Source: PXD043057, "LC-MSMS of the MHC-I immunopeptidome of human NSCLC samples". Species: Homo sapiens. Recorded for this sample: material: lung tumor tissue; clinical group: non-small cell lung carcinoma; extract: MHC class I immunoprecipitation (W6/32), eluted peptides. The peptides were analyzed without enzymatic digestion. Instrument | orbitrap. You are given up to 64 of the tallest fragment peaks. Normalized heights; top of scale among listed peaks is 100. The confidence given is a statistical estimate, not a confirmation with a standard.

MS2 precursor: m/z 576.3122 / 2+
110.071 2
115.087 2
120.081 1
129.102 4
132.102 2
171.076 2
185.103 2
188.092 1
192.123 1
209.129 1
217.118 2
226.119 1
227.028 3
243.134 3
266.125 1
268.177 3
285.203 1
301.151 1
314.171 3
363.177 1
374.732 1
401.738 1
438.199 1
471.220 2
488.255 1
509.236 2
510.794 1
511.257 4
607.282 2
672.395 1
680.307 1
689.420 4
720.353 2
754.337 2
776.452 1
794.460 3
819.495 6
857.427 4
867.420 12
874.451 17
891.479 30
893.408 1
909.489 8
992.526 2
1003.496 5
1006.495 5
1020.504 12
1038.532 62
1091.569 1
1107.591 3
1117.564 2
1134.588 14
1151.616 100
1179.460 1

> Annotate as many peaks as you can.
- 132.102: y1
- 720.353: y6
- 867.420: y7
- 285.203: b2
- 689.420: b5
- 776.452: b6
- 891.479: b7
- 243.134: y2-H2O
- 301.151: y5-H2O^2
- 1006.495: y8-NH3
- 268.177: b2-NH3
- 672.395: b5-NH3
- 874.451: b7-NH3
- 1003.496: b8-NH3
- 1151.616: precursor
- 120.081: imm F

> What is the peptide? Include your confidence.
1. KRFTRSDEL (99%)

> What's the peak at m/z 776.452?
At m/z 776.452 the ion is b6, which denotes the first 6 residues (KRFTRS), charge 1+.

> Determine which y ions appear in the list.
y1, y6 and y7.

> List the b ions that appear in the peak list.
b2, b5, b6 and b7.